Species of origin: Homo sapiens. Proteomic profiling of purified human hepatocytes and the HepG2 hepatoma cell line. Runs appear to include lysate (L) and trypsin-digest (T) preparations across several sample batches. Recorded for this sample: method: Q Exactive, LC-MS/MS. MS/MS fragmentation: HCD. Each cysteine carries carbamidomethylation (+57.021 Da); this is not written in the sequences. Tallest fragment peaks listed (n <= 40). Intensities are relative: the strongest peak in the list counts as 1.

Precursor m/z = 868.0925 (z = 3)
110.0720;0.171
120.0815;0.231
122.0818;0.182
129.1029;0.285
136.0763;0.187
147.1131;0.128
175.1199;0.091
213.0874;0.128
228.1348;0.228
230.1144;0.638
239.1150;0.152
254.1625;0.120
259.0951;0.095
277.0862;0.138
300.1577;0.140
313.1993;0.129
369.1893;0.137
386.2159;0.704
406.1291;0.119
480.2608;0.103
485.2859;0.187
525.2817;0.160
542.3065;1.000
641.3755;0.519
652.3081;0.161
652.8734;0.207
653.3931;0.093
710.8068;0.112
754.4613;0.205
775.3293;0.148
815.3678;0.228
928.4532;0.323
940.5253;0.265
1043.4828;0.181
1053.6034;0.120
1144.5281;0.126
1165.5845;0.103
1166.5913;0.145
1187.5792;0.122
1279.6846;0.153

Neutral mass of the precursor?
2601.256 Da, from (m/z − 1.00728) × 3.

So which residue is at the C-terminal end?
Asparagine, symbol N.

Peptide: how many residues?
Number of residues: 23.

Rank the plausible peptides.
HTIQGDYIDTM[+15.9949]EELADLVGVRPN [99%]

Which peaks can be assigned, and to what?
- 110.0720: imm H
- 136.0763: imm Y
- 213.0874: y2-17
- 230.1144: y2
- 239.1150: b2
- 254.1625: int(RP)
- 259.0951: int(EE)
- 277.0862: int(M[+15.9949]E)
- 300.1577: int(LAD)
- 313.1993: int(GVR)
- 369.1893: y3-17
- 386.2159: y3
- 406.1291: int(M[+15.9949]EE)
- 480.2608: b4
- 485.2859: y4
- 525.2817: y5-17
- 542.3065: y5
- 641.3755: y6
- 652.3081: b6
- 710.8068: b12^2+
- 754.4613: y7
- 775.3293: b13^2+
- 815.3678: b7
- 928.4532: b8
- 940.5253: y9
- 1043.4828: b9
- 1053.6034: y10
- 1144.5281: b10

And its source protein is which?
Flavin-containing monooxygenase 5 (FMO5, P49326), residues 426 to 448.

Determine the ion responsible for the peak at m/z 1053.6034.
The ion y10 accounts for m/z 1053.6034: the last 10 residues (LADLVGVRPN), charge 1+.